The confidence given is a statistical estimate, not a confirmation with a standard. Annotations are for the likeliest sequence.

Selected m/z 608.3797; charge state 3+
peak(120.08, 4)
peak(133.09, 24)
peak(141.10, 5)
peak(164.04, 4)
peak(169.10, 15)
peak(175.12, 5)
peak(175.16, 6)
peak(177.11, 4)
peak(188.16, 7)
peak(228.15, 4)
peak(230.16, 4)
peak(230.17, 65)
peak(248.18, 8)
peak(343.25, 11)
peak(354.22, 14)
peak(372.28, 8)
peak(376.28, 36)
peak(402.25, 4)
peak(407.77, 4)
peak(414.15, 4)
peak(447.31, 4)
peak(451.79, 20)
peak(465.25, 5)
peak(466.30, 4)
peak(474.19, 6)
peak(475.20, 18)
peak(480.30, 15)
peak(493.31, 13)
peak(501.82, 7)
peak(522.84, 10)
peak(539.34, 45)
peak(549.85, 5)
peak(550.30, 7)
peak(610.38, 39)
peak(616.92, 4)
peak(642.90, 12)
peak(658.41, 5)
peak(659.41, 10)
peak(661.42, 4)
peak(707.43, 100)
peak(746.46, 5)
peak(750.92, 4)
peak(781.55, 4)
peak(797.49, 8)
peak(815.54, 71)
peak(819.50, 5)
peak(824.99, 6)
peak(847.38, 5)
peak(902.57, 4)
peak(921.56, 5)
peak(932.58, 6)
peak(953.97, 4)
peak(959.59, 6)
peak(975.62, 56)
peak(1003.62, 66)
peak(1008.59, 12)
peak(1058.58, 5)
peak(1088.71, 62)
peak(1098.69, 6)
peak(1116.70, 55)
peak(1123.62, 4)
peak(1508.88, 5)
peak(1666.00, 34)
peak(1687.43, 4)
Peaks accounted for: y1 +K(tmt) (376.28), y2 +Y (539.34), y3 +A (610.38), y4 +P (707.43), y4 2+ (354.22), y6 +TL (921.56), y7 +S (1008.59), y8 +D (1123.62), b1 +(tmt)-I (343.25), b3 +K(tmt)D (815.54), b4 +S (902.57), b4 2+ (451.79), b5 +T (1003.62), b6 +L (1116.70), b8 2+ +PA (642.90), y5-NH3 2+ (402.25), b5-H2O 2+ (493.31), b6-H2O (1098.69), b6-H2O 2+ (549.85), a5 (975.62), a6 (1088.71), internal PA-CO (141.10), internal PA (169.10), cleaved tag (230.17)
ID: (tmt)-IK(tmt)DSTLPAYK(tmt)
Probability: 0.99
Modifications: a TMT 6/10/11-plex tag on the N-terminus, a TMT 6/10/11-plex tag on K2 and a TMT 6/10/11-plex tag on K10
Formula: C76[13C]12H146N15[15N]3O22
Explained intensity: 72%
Bonds covered: 9 of 9
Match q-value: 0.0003
From protein: Large ribosomal subunit protein uL3m (Mrpl3, Q99N95)
Residues: 299-308
Residues whose order the peaks leave open: none

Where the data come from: Source organism: Mus musculus. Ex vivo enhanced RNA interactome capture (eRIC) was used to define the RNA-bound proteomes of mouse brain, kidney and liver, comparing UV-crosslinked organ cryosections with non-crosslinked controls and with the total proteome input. Sample conditions: strain: C57BL/6J; genotype: wild type. Enzymatic digestion was performed using trypsin. Instrument = Orbitrap Fusion Lumos.